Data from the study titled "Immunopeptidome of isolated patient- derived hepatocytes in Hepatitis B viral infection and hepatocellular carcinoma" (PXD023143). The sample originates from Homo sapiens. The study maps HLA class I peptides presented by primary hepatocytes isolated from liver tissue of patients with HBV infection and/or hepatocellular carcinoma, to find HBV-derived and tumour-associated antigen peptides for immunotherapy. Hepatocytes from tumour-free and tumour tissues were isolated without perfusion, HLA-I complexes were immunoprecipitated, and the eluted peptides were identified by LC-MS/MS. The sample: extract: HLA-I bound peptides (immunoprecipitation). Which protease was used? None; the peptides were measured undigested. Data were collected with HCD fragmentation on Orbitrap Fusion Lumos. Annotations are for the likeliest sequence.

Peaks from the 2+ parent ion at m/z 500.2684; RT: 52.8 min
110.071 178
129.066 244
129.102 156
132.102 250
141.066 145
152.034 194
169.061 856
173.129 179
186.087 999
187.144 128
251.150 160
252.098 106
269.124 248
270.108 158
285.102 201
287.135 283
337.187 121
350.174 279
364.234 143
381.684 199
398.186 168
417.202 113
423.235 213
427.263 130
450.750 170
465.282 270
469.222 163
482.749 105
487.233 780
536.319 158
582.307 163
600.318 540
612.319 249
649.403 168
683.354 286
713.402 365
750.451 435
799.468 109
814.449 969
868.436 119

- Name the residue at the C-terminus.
  L/I (leucine or isoleucine).

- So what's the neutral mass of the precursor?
  Evaluating 2 × (m/z − 1.00728) gives 998.522 Da.

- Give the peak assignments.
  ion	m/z
b2	186.087
y7	814.449
b2-17	169.061
y4	487.233
y5	600.318
y7-64	750.451
y6	713.402
b3	287.135
y3	350.174
internal-TLLH	465.282
y1	132.102
b3-18	269.124
y4-64	423.235
internal-HM[+15.9949]	285.102
imm H	110.071
internal-LHM[+15.9949]	398.186
y6-64	649.403
y4-18	469.222
internal-LH	251.150
b3-17	270.108
y5-64	536.319
internal-LLH	364.234
b8	868.436

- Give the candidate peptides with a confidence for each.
  GQTLLHM[+15.9949]AI [99%]

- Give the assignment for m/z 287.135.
  mz=287.135; ion=b3; description=the first 3 residues (GQT), charge 1+

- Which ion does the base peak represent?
  The ion b2 gives the peak at m/z 186.087; it corresponds to the first 2 residues (GQ), charge 1+.